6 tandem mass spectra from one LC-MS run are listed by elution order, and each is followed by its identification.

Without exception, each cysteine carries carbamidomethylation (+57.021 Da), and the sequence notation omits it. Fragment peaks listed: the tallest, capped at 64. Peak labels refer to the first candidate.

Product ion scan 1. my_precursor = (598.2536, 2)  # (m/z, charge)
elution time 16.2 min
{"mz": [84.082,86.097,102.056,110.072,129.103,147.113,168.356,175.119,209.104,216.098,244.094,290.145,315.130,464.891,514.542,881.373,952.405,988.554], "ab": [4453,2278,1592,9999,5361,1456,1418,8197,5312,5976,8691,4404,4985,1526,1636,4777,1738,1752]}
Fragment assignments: y1 +R = 175.119, y2 +D = 290.145, y8 = 881.373, y9 +A = 952.405, b2 +NE = 244.094, b3 +A = 315.130, a2 = 216.098, Imm-E = 102.056
Call: NEAANSFGDDR (confidence 90%)
Mods: none
Elemental formula: C47H70N16O21
Calculated monoisotopic mass: 1194.4901 Da
Explained intensity: 53%
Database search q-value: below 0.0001

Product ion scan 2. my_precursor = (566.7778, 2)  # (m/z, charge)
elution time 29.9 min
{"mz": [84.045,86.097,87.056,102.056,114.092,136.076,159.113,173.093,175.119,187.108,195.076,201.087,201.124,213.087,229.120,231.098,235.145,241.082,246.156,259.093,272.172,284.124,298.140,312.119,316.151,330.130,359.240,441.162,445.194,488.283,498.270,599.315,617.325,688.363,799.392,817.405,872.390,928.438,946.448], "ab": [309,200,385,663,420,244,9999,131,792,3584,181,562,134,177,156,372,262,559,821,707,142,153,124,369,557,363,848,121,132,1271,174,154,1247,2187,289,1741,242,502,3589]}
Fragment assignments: y1 +R = 175.119, y2 +A = 246.156, y3 +L = 359.240, y4 +E = 488.283, y5 +E = 617.325, y6 +A = 688.363, y7 +E = 817.405, y8 +E = 946.448, b2 +SV = 187.108, b3 +E = 316.151, b4 +E = 445.194, y5-H2O = 599.315, y7-H2O = 799.392, y8-H2O = 928.438, b3-H2O = 298.140, a2 = 159.113, internal EA-CO = 173.093, internal EA = 201.087, internal VE-CO = 201.124, internal VE = 229.120, internal EE-CO = 231.098, internal EE-H2O = 241.082, internal EE = 259.093, internal EEA-H2O = 312.119, internal EEA = 330.130, Imm-E-H2O = 84.045, Imm-L/I = 86.097, Imm-E = 102.056
Call: SVEEAEELAR (confidence 99%)
Mods: none
Elemental formula: C46H77N13O20
Calculated monoisotopic mass: 1131.5408 Da
Explained intensity: 93%
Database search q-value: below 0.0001

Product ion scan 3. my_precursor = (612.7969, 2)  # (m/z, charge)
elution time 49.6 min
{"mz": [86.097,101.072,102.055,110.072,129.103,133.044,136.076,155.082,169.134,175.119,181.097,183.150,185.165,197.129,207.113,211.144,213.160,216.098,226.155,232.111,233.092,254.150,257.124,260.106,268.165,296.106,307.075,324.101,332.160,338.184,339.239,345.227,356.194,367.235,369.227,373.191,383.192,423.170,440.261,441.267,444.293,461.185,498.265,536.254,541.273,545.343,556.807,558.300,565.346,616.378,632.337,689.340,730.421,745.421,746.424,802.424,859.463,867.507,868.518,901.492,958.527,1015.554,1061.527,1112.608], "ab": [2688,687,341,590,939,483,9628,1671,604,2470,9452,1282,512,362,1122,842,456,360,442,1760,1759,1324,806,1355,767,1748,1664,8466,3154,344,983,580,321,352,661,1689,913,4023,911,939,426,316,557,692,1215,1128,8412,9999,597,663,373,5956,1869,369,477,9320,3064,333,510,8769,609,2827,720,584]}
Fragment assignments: y1 +R = 175.119, y5 = 558.300, y6 +M = 689.340, y7 +L = 802.424, y8 +V = 901.492, y9 +C = 1061.527, b2 +YC = 324.101, b3 +V = 423.170, b4 +L = 536.254, y5-NH3 = 541.273, a2 = 296.106, internal VL-CO = 185.165, internal VL = 213.160, internal NT = 216.098, internal CV-CO = 232.111, internal CV = 260.106, internal CVL = 373.191, Imm-L/I = 86.097, Imm-C(cam) = 133.044, Imm-Y = 136.076
Call: YCVLMPNTAR (confidence 99%)
Mods: only the fixed ones
Elemental formula: C52H85N15O15S2
Calculated monoisotopic mass: 1223.5791 Da
Explained intensity: 56%
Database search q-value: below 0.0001

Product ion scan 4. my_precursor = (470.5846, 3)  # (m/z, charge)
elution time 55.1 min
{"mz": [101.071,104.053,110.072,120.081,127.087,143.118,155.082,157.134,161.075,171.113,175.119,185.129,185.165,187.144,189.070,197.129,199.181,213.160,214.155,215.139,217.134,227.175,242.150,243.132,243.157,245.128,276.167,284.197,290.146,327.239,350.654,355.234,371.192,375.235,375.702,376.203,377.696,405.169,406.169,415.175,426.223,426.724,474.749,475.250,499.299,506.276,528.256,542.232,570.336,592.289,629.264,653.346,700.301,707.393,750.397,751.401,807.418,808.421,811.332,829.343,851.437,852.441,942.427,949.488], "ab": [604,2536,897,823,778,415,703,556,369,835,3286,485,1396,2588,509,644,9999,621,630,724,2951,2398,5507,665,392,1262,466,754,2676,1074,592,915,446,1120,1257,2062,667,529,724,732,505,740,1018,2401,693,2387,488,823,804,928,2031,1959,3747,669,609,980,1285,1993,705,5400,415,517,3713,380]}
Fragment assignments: y1 +R = 175.119, y2 +D = 290.146, y3 +D = 405.169, y4 +H = 542.232, y5 +S = 629.264, y6 +A = 700.301, y6++ = 350.654, y7 +E = 829.343, y7++ = 415.175, y8 +I = 942.427, y9++ +I = 528.256, y11++ +GA = 592.289, b2 +LL = 227.175, b3 +G = 284.197, b4 +A = 355.234, y7-H2O = 811.332, y7-H2O++ = 406.169, a2 = 199.181, a4 = 327.239, internal LG-CO = 143.118, internal AI-CO = 157.134, internal LG = 171.113, internal AI = 185.129, internal IE-CO = 215.139, internal LGA = 242.150, internal IE = 243.132, Imm-H = 110.072
Call: LLGAIIEASHDDR (confidence 99%)
Mods: none
Elemental formula: C60H100N18O21
Calculated monoisotopic mass: 1408.7310 Da
Explained intensity: 56%
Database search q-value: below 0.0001

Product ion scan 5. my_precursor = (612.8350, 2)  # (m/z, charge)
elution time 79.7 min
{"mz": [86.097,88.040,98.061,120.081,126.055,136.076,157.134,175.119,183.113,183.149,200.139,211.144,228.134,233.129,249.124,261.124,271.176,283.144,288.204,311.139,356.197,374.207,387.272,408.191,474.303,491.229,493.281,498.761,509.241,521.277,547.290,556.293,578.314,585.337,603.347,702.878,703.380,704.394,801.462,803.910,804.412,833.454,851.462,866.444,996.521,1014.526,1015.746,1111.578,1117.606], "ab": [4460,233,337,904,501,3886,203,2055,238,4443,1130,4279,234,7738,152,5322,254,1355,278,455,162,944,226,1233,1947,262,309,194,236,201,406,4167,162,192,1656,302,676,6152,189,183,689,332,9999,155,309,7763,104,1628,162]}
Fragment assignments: y1 +R = 175.119, y2 +I = 288.204, y3 +V = 387.272, y4 +S = 474.303, y5 +E = 603.347, y6 +T = 704.394, y7 +F = 851.462, y8 +Y = 1014.526, y9 +P = 1111.578, y9++ = 556.293, b2 +LP = 211.144, b3 +Y = 374.207, b4 +F = 521.277, y2-NH3 = 271.176, y5-H2O = 585.337, y7-H2O = 833.454, y8-H2O = 996.521, y8-H2O++ = 498.761, y9-H2O++ = 547.290, b3-H2O = 356.197, a2 = 183.149, a4 = 493.281, internal PY-CO = 233.129, internal FT = 249.124, internal PY = 261.124, internal YF-CO = 283.144, internal YF = 311.139, internal PYF = 408.191, internal PYFT = 509.241, Imm-L/I = 86.097, Imm-F = 120.081, Imm-Y = 136.076
Call: LPYFTESVIR (confidence 99%)
Mods: none
Elemental formula: C58H89N13O16
Calculated monoisotopic mass: 1223.6550 Da
Explained intensity: 93%
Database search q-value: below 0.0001

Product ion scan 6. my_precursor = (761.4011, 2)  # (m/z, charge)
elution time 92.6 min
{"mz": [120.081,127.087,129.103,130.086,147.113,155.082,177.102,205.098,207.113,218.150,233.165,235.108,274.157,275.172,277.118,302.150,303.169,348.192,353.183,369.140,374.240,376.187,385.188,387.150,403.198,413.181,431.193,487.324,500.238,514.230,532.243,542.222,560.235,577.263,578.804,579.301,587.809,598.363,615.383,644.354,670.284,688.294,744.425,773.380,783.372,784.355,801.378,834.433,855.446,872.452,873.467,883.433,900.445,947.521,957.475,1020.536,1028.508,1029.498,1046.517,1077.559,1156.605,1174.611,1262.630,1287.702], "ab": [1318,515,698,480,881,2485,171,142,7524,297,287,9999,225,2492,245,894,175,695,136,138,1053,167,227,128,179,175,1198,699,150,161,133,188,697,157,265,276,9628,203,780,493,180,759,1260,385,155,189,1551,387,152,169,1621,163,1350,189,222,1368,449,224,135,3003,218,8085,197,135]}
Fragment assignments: y1 +K = 147.113, y2 +A = 218.150, y3 +G = 275.172, y4 +V = 374.240, y5 +L = 487.324, y6 +Q = 615.383, y7 +E = 744.425, y8 +E = 873.467, y9 +F = 1020.536, y10 +G = 1077.559, y11 +P = 1174.611, y11++ = 587.809, y12 +I = 1287.702, y12++ = 644.354, b2 +SF = 235.108, b3 +I = 348.192, y1-H2O = 129.103, y1-NH3 = 130.086, y6-NH3 = 598.363, y11-H2O = 1156.605, y11-H2O++ = 578.804, y11-NH3++ = 579.301, a2 = 207.113, internal PG-CO = 127.087, internal PG = 155.082, internal GF-CO = 177.102, internal GF = 205.098, internal FE = 277.118, internal PGF = 302.150, internal EEQ-H2O = 369.140, internal EEQ = 387.150, internal PGFE = 431.193, internal EEQL = 500.238, internal PGFEE = 560.235, internal PGFEEQ = 688.294, Imm-F = 120.081
Call: SFIPGFEEQLVGAK (confidence 99%)
Mods: none
Elemental formula: C71H108N16O21
Calculated monoisotopic mass: 1520.7875 Da
Explained intensity: 88%
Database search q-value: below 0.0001

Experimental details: The sample was obtained from Paracoccus denitrificans PD1222. Proteins were digested with trypsin. Instrument: Q Exactive.